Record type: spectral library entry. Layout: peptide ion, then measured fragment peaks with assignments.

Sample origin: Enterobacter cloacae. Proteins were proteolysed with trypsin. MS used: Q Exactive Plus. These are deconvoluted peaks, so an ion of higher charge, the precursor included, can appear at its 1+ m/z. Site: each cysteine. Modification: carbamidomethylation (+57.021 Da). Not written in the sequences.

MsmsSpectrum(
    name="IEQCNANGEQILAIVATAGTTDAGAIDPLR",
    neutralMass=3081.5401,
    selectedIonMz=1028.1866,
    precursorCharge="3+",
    data={
    213.160: (3, "IV internal"),
    243.134: (3, "b2"),
    254.152: 4,
    284.197: (3, "AIV internal"),
    367.233: 4,
    371.194: (5, "b3"),
    385.257: (69, "y3"),
    500.284: (20, "y4"),
    531.223: (3, "b4"),
    564.227: 3,
    600.276: 5,
    613.372: (7, "y5"),
    645.268: (3, "b5"),
    684.409: (6, "y6"),
    699.270: 2,
    712.338: 2,
    716.306: (7, "b6"),
    726.384: 2,
    741.429: (18, "y7"),
    769.377: 2,
    812.465: (24, "y8"),
    830.351: (4, "b7"),
    887.370: (2, "b8"),
    927.492: (19, "y9"),
    989.521: 5,
    1010.547: 3,
    1015.420: 6,
    1060.564: 3,
    1087.586: 3,
    1127.444: (7, "b10-NH3"),
    1128.502: 3,
    1129.592: (21, "y11"),
    1144.470: (36, "b10"),
    1158.616: 7,
    1168.596: (12, "y12-H2O"),
    1183.567: 2,
    1186.609: (100, "y12"),
    1199.546: 2,
    1226.569: 3,
    1229.564: (4, "a11"),
    1239.629: (3, "y13-H2O"),
    1240.533: (13, "b11-NH3"),
    1257.557: (56, "b11"),
    1257.621: 36,
    1260.635: 5,
    1271.706: 4,
    1328.594: 5,
    1339.639: 4,
    1340.669: 15,
    1353.621: (9, "b12-NH3"),
    1358.696: (32, "y14"),
    1370.642: (52, "b12"),
    1411.727: (10, "y15-H2O"),
    1424.654: (16, "b13-NH3"),
    1429.733: (26, "y15"),
    1441.678: (77, "b13"),
    1510.786: (7, "y16-H2O"),
    1514.780: 3,
    1528.804: (11, "y16"),
    1537.743: (3, "b14-NH3"),
    1554.761: (22, "b14"),
    1623.875: (3, "y17-H2O"),
    1641.880: (2, "y17"),
    1653.830: (10, "b15")
}
)
Confidence: confident

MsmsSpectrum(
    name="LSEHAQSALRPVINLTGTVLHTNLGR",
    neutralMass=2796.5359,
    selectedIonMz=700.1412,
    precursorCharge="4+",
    data={
    197.128: (3, "PV internal"),
    200.140: (7, "IN-CO internal"),
    201.123: (3, "b2"),
    213.160: (6, "VI internal"),
    226.118: 4,
    228.134: (4, "IN internal"),
    340.185: (4, "y6-H2O²⁺"),
    405.732: (4, "y7²⁺"),
    418.122: 3,
    446.274: 6,
    459.270: (4, "y4"),
    467.226: (3, "b4"),
    531.209: 3,
    538.264: (4, "b5"),
    560.317: (22, "y5"),
    632.376: 7,
    666.319: (3, "b6"),
    668.333: 3,
    697.376: (33, "y6"),
    745.468: 5,
    746.419: (11, "y14-NH3²⁺"),
    778.784: 4,
    810.461: (21, "y7"),
    815.466: (5, "b15²⁺"),
    823.802: 3,
    858.539: 4,
    861.446: 3,
    894.492: (3, "b17²⁺"),
    909.519: (12, "y8"),
    910.508: 7,
    918.467: 31,
    986.545: 3,
    1008.567: 6,
    1031.550: 13,
    1067.600: (5, "y10"),
    1122.614: 7,
    1150.632: (5, "y11-H2O"),
    1168.619: 11,
    1168.635: (5, "y11"),
    1289.705: (5, "b12"),
    1377.750: (4, "y13-H2O"),
    1395.747: 9,
    1401.776: 14,
    1448.664: 14,
    1516.828: (17, "b14"),
    1561.745: 26,
    1630.911: 6,
    1674.823: 4,
    1730.965: (5, "b16"),
    1772.839: 3,
    1788.896: 14,
    1871.019: (19, "b18-H2O"),
    1889.011: (11, "b18"),
    1970.076: (5, "b19-H2O"),
    2100.184: 3,
    2132.218: (6, "y20"),
    2260.289: (8, "y21"),
    2331.327: (11, "y22"),
    2451.377: (4, "y23-NH3"),
    2468.389: (23, "y23"),
    2667.464: (3, "y25-NH3"),
    2684.469: (13, "y25"),
    2779.533: 27,
    2797.548: (100, "prec")
}
)
Confidence: confident